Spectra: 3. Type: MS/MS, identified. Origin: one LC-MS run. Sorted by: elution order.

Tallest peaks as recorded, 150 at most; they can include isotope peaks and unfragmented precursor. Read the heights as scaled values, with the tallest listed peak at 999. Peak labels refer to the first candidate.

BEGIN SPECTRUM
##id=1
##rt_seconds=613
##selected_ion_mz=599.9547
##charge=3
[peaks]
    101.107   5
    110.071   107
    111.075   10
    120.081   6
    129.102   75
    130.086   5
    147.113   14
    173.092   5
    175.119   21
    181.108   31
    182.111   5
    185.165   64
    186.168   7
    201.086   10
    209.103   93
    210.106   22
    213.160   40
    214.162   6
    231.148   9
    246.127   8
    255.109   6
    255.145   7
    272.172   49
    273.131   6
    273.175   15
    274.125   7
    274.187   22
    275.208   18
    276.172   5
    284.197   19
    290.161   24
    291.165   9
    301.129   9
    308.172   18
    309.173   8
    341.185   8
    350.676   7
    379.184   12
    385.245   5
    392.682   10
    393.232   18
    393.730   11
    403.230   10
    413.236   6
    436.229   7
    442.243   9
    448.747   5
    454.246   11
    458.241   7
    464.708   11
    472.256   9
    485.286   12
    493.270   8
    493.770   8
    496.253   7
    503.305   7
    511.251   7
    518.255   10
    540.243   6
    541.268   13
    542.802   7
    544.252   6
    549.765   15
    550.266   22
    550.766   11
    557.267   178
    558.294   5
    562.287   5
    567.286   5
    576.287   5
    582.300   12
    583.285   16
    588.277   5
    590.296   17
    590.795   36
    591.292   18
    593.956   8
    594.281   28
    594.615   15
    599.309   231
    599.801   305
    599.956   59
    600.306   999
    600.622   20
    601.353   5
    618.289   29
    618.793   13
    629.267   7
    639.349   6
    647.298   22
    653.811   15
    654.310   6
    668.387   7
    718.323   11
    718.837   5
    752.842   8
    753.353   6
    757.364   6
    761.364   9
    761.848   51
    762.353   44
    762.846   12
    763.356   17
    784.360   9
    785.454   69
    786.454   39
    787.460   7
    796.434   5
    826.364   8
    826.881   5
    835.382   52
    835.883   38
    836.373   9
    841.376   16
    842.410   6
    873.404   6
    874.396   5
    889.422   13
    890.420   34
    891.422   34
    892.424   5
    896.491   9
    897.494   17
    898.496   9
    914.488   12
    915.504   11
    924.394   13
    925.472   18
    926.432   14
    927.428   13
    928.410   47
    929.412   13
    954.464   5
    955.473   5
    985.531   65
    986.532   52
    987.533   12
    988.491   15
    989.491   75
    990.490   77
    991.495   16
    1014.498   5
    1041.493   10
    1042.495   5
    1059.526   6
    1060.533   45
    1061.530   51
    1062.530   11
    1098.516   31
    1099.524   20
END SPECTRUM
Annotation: 175.119 is y1; 274.187 is y2; 403.230 is y3; 518.255 is y4; 647.298 is y5; 784.360 is y6; 392.682 is y6^2; 841.376 is y7; 928.410 is y8; 464.708 is y8^2; 1041.493 is y9; 1098.516 is y10; 549.765 is y10^2; 618.289 is y11^2; 653.811 is y12^2; 718.323 is y13^2; 761.848 is y14^2; 835.382 is y15^2; 276.172 is b2; 350.676 is b6^2; 757.364 is b7; 379.184 is b7^2; 1014.498 is b10; 576.287 is b11^2; 752.842 is y14-H2O^2; 101.107 is a1; 593.956 is p-H2O^3; 594.281 is p-NH3^3; 599.956 is p^3; 110.071 is immonium H; 120.081 is immonium F; 111.075 is immonium H+i; 594.615 is p-NH3^3+i; 618.793 is y11^2+i; 654.310 is y12^2+i; 762.353 is y14^2+i; 835.883 is y15^2+i; 929.412 is y8+i; 1042.495 is y9+i; 1099.524 is y10+i
Interpretation: KFSEAHGISGHEDEVR
Conf.: high, 99%
Could also be: n/a
Looks chimeric with: HAVQCTVGEPR (2+), giving 209.103 is b2; 272.172 is y2; 308.172 is b3; 436.229 is b4; 761.364 is y7; 889.422 is y8; 988.491 is y9; 1059.526 is y10

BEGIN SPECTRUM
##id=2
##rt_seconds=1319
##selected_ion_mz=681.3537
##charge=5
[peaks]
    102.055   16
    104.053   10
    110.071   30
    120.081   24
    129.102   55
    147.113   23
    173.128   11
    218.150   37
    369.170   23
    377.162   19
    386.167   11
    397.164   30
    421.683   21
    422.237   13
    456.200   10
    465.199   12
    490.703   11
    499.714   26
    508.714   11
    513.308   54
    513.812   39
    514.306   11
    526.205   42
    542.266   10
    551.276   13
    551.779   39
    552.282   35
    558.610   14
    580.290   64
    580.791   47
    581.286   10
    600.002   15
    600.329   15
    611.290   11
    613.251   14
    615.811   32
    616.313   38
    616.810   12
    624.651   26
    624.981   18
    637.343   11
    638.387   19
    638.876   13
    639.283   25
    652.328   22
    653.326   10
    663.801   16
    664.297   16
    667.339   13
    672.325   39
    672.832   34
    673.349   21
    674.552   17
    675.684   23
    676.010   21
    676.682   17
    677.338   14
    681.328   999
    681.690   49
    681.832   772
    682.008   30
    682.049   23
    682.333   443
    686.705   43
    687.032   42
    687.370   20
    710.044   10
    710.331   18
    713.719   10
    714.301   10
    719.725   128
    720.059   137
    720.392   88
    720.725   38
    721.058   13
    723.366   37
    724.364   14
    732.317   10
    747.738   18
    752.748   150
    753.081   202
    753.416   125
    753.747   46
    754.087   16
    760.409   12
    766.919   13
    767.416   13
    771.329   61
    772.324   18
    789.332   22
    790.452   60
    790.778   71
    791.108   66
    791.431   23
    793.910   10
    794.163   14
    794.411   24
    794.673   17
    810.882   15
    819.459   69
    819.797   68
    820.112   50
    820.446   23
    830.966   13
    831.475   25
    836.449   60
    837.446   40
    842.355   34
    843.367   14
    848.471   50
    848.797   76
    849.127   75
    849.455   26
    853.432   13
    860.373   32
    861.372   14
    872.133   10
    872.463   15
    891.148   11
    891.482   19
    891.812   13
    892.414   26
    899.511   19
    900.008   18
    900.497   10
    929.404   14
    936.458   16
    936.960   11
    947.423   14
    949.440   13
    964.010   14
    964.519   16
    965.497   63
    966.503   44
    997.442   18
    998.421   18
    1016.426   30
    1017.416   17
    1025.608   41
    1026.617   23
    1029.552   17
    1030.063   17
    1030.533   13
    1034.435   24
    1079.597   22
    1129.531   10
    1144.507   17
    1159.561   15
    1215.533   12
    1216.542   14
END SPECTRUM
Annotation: 147.113 is y1; 218.150 is y2; 1025.608 is y9; 513.308 is y9^2; 638.387 is y11^2; 766.919 is y13^2; 830.966 is y14^2; 899.511 is y15^2; 600.002 is y15^3; 964.010 is y16^2; 1029.552 is y17^2; 686.705 is y17^3; 719.725 is y18^3; 752.748 is y19^3; 790.452 is y20^3; 819.459 is y21^3; 848.471 is y22^3; 872.133 is y23^3; 891.148 is y24^3; 732.317 is b6; 789.332 is b7; 860.373 is b8; 947.423 is b9; 1034.435 is b10; 129.102 is y1-H2O; 613.251 is b5-H2O; 714.301 is b6-H2O; 771.329 is b7-H2O; 386.167 is b7-H2O^2; 842.355 is b8-H2O; 421.683 is b8-H2O^2; 929.404 is b9-H2O; 465.199 is b9-H2O^2; 1016.426 is b10-H2O; 1017.416 is b10-NH3; 508.714 is b10-H2O^2; 1129.531 is b11-H2O; 102.055 is a1; 104.053 is immonium M; 110.071 is immonium H; 513.812 is y9^2+i; 720.059 is y18^3+i; 720.392 is y18^3+2i; 720.725 is y18^3+3i; 753.081 is y19^3+i; 753.416 is y19^3+2i; 753.747 is y19^3+3i; 767.416 is y13^2+i; 819.797 is y21^3+i; 831.475 is y14^2+i; 861.372 is b8+i; 872.463 is y23^3+i; 891.482 is y24^3+i; 891.812 is y24^3+2i; 900.008 is y15^2+i; 964.519 is y16^2+i; 1026.617 is y9+i
Interpretation: ETDRETGASSLVVMEHKQELHPQVVIRDAK
Conf.: high, 99%
Could also be: n/a

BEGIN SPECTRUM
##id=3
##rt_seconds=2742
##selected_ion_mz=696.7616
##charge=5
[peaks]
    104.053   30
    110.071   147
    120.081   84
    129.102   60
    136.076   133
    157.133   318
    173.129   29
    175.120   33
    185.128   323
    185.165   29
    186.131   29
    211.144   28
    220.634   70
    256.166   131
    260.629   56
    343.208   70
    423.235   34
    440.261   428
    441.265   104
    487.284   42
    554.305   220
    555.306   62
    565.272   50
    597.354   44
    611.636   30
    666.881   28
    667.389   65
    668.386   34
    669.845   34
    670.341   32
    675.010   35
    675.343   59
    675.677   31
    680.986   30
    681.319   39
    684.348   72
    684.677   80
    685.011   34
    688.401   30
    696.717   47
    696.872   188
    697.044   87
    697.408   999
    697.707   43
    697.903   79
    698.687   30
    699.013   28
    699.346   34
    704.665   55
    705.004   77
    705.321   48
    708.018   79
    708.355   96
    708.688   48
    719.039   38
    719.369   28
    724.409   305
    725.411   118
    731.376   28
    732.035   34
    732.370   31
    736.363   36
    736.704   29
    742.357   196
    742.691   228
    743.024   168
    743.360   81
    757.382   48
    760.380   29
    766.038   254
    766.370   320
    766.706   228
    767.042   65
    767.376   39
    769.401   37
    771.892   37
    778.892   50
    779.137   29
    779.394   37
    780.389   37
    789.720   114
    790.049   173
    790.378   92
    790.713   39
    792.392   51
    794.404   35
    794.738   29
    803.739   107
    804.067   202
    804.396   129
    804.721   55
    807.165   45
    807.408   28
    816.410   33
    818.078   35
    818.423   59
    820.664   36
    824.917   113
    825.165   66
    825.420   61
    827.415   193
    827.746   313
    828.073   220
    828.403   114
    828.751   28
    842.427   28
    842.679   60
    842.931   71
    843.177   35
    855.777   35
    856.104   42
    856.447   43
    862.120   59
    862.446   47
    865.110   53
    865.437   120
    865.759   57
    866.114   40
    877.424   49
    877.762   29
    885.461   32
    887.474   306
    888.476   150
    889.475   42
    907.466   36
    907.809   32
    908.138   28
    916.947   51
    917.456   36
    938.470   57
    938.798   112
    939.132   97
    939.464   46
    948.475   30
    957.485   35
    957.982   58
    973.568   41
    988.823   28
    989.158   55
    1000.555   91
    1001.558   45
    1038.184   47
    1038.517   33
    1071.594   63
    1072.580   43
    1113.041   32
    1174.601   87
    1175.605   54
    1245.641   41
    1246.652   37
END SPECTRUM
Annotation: 175.120 is y1; 343.208 is y3; 440.261 is y4; 220.634 is y4^2; 554.305 is y5; 667.389 is y6; 724.409 is y7; 887.474 is y8; 1000.555 is y9; 1071.594 is y10; 1174.601 is y11; 1245.641 is y12; 907.466 is y26^3; 988.823 is y28^3; 185.128 is b2; 256.166 is b3; 760.380 is b7; 769.401 is b22^3; 803.739 is b23^3; 827.415 is b24^3; 865.110 is b25^3; 938.470 is b27^3; 423.235 is y4-NH3; 157.133 is a2; 110.071 is immonium H; 120.081 is immonium F; 136.076 is immonium Y; 186.131 is b2+i; 441.265 is y4+i; 555.306 is y5+i; 725.411 is y7+i; 804.067 is b23^3+i; 804.396 is b23^3+2i; 827.746 is b24^3+i; 828.073 is b24^3+2i; 828.403 is b24^3+3i; 865.437 is b25^3+i; 888.476 is y8+i; 889.475 is y8+2i; 938.798 is b27^3+i; 939.132 is b27^3+2i; 939.464 is b27^3+3i; 989.158 is y28^3+i; 1001.558 is y9+i; 1175.605 is y11+i; 1246.652 is y12+i
Interpretation: LAALFDEHGALDRLQGFVSGHACALYGLNPPAR
Conf.: fairly high, 90%
Could also be: n/a

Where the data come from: organism=Akkermansia muciniphila ATCC BAA-835. The sample: strain: MucT (ATCC BAA-835); material: cells; medium: basal medium; treatment: vehicle control; time: 21 h. The sample was digested using trypsin. Fragmentation was carried out by HCD, with Orbitrap Exploris 480 as the instrument.